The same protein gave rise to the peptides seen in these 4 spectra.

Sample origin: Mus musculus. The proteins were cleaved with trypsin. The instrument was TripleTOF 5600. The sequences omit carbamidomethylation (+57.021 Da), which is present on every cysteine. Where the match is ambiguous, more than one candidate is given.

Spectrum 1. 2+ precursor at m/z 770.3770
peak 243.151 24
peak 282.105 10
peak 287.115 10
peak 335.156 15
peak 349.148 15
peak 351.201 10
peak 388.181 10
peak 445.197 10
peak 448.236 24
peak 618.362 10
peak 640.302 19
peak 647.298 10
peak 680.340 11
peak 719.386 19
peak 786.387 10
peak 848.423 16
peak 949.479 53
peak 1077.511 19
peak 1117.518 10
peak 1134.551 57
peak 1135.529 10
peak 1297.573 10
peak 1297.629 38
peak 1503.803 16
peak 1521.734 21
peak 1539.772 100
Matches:
  EIYGQTETGLICR	99%
Peak annotations: int. YGQ at 349.15, b3-H2O at 388.18, y3 at 448.24, y11-H2O(2+) at 640.30, y6 at 719.39, y7 at 848.42, y8 at 949.48, y10-NH3 at 1117.52, y10 at 1134.55, y11 at 1297.63

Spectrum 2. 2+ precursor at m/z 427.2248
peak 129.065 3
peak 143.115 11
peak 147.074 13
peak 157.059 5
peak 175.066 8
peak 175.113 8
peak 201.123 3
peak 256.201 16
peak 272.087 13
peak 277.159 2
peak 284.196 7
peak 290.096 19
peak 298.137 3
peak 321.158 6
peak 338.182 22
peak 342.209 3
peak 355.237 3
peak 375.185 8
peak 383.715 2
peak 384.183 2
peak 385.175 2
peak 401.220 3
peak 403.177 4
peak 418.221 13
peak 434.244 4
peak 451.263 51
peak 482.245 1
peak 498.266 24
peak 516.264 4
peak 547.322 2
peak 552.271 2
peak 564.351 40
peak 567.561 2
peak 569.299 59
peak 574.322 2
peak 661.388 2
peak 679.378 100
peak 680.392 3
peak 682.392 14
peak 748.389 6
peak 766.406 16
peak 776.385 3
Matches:
  SSDILYR	99%
Peak annotations: a2 at 147.07, b2-H2O at 157.06, b3-H2O at 272.09, b3 at 290.10, y2-NH3 at 321.16, y2 at 338.18, a4 at 375.19, y6(2+) at 383.72, b4-H2O at 385.18, b4 at 403.18, prec-H2O(2+) at 418.22, y3-NH3 at 434.24, y3 at 451.26, b5 at 516.26, y4-NH3 at 547.32, y4 at 564.35, y5 at 679.38, y6-H2O at 748.39, y6 at 766.41

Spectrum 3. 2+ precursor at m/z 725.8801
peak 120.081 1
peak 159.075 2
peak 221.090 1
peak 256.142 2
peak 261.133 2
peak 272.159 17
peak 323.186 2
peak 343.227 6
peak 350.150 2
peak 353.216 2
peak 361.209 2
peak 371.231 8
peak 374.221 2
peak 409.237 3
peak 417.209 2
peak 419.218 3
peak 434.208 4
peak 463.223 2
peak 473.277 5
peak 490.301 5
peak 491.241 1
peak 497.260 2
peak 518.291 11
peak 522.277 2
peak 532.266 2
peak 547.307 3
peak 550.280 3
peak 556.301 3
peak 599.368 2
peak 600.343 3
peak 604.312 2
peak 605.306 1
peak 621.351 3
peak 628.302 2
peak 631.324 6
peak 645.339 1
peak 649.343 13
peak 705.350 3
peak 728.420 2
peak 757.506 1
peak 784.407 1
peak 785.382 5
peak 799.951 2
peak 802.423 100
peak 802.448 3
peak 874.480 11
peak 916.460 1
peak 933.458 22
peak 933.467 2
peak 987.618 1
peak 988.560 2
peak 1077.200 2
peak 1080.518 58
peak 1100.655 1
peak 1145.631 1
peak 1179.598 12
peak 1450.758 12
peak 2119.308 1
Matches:
  TGLVFMPGTIQMR	99%
Peak annotations: immonium F at 120.08, b2 at 159.08, b3 at 272.16, b4-H2O at 353.22, b4 at 371.23, a5 at 490.30, b5 at 518.29, y9-NH3(2+) at 532.27, y4 at 547.31, b6-H2O at 631.32, b6 at 649.34, y7-H2O at 784.41, y7-NH3 at 785.38, y7 at 802.42, y8 at 933.47, y9 at 1080.52, y10 at 1179.60, prec at 1450.76

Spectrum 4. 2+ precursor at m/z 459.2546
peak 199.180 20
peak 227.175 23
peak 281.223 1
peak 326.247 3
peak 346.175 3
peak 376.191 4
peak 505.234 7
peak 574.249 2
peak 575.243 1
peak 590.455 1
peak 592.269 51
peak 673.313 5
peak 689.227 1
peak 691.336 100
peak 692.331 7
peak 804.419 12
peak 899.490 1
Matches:
  LLVSENSR	99%
Peak annotations: a2 at 199.18, b2 at 227.18, b3 at 326.25, y6(2+) at 346.18, y3 at 376.19, y4 at 505.23, y5-H2O at 574.25, y5-NH3 at 575.24, y5 at 592.27, y6-H2O at 673.31, y6 at 691.34, y7 at 804.42

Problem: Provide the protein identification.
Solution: Acyl-coenzyme A synthetase ACSM2, mitochondrial (Acsm2, Q8K0L3).

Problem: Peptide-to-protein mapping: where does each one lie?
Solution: TGLVFMPGTIQMR (129-141), SSDILYR (142-148), LLVSENSR (181-188), EIYGQTETGLICR (360-372).

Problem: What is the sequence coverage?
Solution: Coverage 7% (41/575 residues).